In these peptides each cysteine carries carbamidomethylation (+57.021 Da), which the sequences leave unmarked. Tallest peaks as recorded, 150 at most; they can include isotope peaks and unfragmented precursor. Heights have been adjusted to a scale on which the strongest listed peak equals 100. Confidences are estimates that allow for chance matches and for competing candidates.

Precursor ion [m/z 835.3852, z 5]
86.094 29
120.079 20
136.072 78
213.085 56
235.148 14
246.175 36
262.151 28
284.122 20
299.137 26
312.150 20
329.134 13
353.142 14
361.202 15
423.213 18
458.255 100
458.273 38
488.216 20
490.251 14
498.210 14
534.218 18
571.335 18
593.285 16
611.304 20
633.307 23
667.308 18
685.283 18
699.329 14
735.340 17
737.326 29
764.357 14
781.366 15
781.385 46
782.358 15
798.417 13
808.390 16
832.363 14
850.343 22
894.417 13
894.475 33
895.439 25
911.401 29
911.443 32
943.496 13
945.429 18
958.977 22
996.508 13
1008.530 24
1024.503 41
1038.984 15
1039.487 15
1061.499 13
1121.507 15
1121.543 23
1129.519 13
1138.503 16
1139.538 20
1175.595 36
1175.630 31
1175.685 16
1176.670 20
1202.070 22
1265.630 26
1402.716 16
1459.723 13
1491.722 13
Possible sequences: {"IPDPSTWNLNPDASYVYYCANETVHGVEFDFIPDVK": "90%"}
Modifications: only the fixed ones | Intensity explained: 37% | Bonds covered: 11 of 35 | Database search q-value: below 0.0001 | Taxon: Homo sapiens | Residues whose order the peaks leave open: I1-T6, W7-N8, N10-V16, A20-V24, G26-F31, D34-K36
Explained peaks:
- 86.094: imm. L/I
- 120.079: imm. F
- 136.072: imm. Y
- 284.122: int(PDA)
- 361.202: y3
- 458.255: y4
- 534.218: int(PDASY)
- 571.335: y5
- 593.285: b6-H2O
- 611.304: b6
- 911.443: b8
- 958.977: y17^2+
- 996.508: a9
- 1024.503: b9
- 1038.984: y18^2+
- 1039.487: y18^2+ isotope
- 1121.543: b10-NH3
- 1202.070: y20^2+
- 1265.630: y11
- 1402.716: y12

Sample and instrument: The origin of the sample is Homo sapiens. Sample details: material: induced pluripotent stem cells; strain: 32R1-P32. Proteins were proteolysed with trypsin. The data come from TripleTOF 5600.